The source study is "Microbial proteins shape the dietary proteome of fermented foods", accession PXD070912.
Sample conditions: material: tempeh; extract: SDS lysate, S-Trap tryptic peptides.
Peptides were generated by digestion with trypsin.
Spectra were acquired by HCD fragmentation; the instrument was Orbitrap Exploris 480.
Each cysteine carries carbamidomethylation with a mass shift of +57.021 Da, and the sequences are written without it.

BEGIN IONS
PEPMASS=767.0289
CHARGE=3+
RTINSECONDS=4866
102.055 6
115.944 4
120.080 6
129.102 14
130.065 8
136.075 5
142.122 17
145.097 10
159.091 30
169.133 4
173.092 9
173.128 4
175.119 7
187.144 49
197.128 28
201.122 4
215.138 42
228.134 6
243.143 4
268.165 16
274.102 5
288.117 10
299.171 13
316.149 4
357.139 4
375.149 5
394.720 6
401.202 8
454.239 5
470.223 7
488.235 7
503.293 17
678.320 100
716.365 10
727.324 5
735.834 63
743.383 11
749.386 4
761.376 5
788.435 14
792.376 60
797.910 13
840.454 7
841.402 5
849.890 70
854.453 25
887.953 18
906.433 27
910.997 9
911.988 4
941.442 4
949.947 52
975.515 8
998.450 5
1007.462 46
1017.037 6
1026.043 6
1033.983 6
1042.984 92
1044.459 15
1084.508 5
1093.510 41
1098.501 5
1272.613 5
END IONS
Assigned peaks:
y12²⁺: 678.320
y19²⁺: 1042.984
y15²⁺: 849.890
y13²⁺: 735.834
y14²⁺: 792.376
y17²⁺: 949.947
a2: 187.144
y18²⁺: 1007.462
b2: 215.138
y20²⁺: 1093.510
b2-H2O: 197.128
y16²⁺: 906.433
b3-H2O: 268.165
y7: 788.435
int(TAD): 288.117
int(TA-CO): 145.097
int(TA): 173.092
b4: 401.202
y1: 175.119
b5-H2O: 470.223
b5: 488.235
y7²⁺: 394.720
Imm-E: 102.055
y19-H2O²⁺: 1033.983
Imm-Y: 136.075
y20-H2O²⁺: 1084.508
y18-H2O²⁺: 998.450
int(ADS): 274.102
y13-NH3²⁺: 727.324
int(TADS): 375.149
y17-NH3²⁺: 941.442
int(SL): 201.122
int(DSL): 316.149
int(SL-CO): 173.128
Proposed sequence: ITADSLDLDGYTMDEALGSRR
Match confidence: 0.90
Modifications: none
Theoretical neutral mass: 2298.0798 Da
Precursor error: -6.5 ppm
Backbone bonds with an ion: 11 of 20
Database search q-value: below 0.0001
Stretches of unproven order: G10-D14, E15-R20